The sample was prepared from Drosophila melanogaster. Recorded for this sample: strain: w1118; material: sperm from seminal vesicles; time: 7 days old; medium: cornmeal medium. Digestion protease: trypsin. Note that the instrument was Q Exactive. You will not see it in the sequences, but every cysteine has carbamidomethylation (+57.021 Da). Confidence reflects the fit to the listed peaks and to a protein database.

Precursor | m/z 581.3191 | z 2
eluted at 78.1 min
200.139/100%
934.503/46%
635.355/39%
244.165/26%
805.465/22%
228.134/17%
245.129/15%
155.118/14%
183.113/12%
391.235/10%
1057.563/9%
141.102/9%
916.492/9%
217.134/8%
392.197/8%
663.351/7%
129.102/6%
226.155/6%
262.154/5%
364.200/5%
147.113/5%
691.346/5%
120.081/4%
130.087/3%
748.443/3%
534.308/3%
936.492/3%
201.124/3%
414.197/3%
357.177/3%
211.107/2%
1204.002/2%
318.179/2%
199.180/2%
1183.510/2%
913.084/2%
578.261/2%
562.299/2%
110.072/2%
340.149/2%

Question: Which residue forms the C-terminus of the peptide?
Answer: K (lysine).

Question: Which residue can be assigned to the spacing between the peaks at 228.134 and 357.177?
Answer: Gap: 129.043 | Match: glutamate (E) | Residue mass: 129.043

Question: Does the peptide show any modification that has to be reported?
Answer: No, none.

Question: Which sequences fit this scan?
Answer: NIEGLPFFPK
Assignment confidence: 0.99
Other candidates: none found

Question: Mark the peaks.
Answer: 147.11 y1 +K; 244.17 y2 +P; 391.24 y3 +F; 635.36 y5 +PF; 318.18 y5++; 748.44 y6 +L; 805.47 y7 +G; 934.50 y8 +E; 228.13 b2 +NI; 357.18 b3 +E; 414.20 b4 +G; 129.10 y1-H2O; 130.09 y1-NH3; 226.16 y2-H2O; 916.49 y8-H2O; 211.11 b2-NH3; 340.15 b3-NH3; 200.14 a2; 217.13 PF-CO internal; 245.13 PF internal; 392.20 PFF internal; 120.08 imm(F)

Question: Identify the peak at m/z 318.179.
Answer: The ion y5++ accounts for m/z 318.179: the last 5 residues (PFFPK), charge 2+.

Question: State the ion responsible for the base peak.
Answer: What appears at m/z 200.139 is a2, namely the first 2 residues (NI), charge 1+, minus CO.

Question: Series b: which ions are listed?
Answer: b2, b3 and b4.